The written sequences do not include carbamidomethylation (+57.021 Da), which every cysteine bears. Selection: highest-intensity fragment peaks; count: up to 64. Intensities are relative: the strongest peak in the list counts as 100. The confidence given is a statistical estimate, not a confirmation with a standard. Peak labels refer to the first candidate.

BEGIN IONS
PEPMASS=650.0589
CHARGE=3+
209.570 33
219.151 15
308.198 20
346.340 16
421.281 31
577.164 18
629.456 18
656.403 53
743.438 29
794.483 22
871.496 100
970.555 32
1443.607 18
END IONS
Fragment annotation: 656.403 y6 | 743.438 y7 | 871.496 y9 | 970.555 y10 | 308.198 internal PLP | 421.281 internal LPPL
Peptide: AIYPLPPLIVGASPAILSR
Reliability: 0.60
Lower-ranked matches: none close

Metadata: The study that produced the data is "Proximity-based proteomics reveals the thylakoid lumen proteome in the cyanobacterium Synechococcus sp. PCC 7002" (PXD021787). The study covers Synechococcus sp. and Picosynechococcus sp. PCC 7002. Conditions of this sample: strain: PCC 7002; material: cells; medium: A+ medium, 37 °C, continuous light; treatment: biotin-phenol 2.5 mM 30 min then H2O2 10 mM 1 min (APEX2 labelling); extract: streptavidin enrichment of biotinylated proteins, on-bead trypsin digest. Enzymatic digestion was performed using trypsin. Measured on Q Exactive HF-X. Processing: isotope clusters collapsed and converted to charge 1; other peaks left as measured.